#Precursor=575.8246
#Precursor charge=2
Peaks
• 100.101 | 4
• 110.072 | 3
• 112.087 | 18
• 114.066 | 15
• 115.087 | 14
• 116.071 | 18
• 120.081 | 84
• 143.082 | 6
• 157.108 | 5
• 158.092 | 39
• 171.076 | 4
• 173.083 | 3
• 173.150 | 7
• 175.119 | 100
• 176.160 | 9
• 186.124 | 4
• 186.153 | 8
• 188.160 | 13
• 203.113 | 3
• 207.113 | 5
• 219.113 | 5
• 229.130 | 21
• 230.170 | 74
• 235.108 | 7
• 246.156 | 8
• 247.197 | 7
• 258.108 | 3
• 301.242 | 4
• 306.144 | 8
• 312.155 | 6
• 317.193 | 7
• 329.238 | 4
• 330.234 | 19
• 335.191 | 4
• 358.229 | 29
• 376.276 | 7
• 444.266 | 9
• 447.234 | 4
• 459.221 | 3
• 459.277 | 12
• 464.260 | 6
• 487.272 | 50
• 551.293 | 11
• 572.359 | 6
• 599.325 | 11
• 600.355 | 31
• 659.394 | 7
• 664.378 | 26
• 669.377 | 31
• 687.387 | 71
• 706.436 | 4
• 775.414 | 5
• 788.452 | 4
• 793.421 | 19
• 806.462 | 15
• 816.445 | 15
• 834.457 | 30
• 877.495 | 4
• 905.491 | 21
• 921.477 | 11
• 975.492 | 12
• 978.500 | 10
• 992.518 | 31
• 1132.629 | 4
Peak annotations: y1 +R = 175.119, y2 +A = 246.156, y3 +A = 317.193, y4 +F = 464.260, y5 +S = 551.293, y6 +L = 664.378, y7 +E = 793.421, b1 +(+229.16)-Q = 358.229, b2 +E = 487.272, b3 +L = 600.355, b4 +S = 687.387, b5 +F = 834.457, b6 +A = 905.491, y1-H2O = 157.108, y1-NH3 = 158.092, y2-NH3 = 229.130, y4-NH3 = 447.234, y7-H2O = 775.414, b4-H2O = 669.377, b5-H2O = 816.445, a1 = 330.234, a2 = 459.277, a3 = 572.359, a4 = 659.394, a5 = 806.462, a6 = 877.495, int AA-CO = 115.087, int AA = 143.082, int SF-CO = 207.113, int FA = 219.113, int SF = 235.108, int SFA = 306.144, imm(R-NH3) = 112.087, imm(F) = 120.081, cleaved tag = 230.170
Candidate: (+229.16)-QELSFAAR (prob. 99%)
Modified residues: a TMT 6/10/11-plex tag on the N-terminus; Monoisotopic mass: 1149.6345 Da; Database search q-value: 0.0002; Protein: Fatty acid synthase (FASN, P49327); Protein positions: 2414-2421; Observed mass: 1149.635 Da; Order not shown by the fragments: none

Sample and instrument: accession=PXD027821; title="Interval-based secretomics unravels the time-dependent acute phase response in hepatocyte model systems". The sample under study is from Homo sapiens. Conditions of this sample: material: secretome (cell culture supernatant). The proteins underwent trypsin digestion. The mass spectrometer used for acquisition was Q Exactive.